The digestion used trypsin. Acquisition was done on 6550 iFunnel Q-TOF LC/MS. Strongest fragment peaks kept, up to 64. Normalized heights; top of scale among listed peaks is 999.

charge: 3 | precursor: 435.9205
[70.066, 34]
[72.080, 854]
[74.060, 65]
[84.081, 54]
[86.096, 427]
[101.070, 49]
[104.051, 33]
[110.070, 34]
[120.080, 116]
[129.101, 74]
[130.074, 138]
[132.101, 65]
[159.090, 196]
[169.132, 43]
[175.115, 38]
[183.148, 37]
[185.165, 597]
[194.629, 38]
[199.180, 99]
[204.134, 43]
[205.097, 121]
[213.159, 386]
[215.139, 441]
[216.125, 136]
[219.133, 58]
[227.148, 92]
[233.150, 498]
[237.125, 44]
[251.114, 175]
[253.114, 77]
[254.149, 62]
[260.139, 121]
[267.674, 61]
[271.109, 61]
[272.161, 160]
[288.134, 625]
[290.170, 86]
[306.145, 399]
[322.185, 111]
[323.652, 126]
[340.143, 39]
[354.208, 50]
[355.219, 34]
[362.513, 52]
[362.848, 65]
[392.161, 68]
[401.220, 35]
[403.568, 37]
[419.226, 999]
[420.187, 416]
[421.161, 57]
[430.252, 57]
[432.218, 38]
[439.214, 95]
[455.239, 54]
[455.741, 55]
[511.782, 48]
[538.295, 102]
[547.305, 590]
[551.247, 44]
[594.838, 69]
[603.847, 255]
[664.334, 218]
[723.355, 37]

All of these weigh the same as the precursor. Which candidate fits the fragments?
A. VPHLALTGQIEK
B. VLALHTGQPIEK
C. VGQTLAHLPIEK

Result: B, VLALHTGQPIEK. The b and y ions that match come to 3 for A, 7 for B and 2 for C.

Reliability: 0.95
Matched peaks: 74.06 is y1^2+; 455.24 is y8^2+; 511.78 is y9^2+; 547.31 is y10^2+; 603.85 is y11^2+; 213.16 is b2; 267.67 is b5^2+; 129.10 is y1-H2O; 538.30 is y10-H2O^2+; 594.84 is y11-H2O^2+; 185.17 is a2; 430.25 is precursor-NH3^3+; 322.19 is ALH internal; 70.07 is Imm-P; 72.08 is Imm-V; 84.08 is Imm-K-NH3; 86.10 is Imm-L/I; 101.07 is Imm-Q; 110.07 is Imm-H; 455.74 is y8^2+ M+1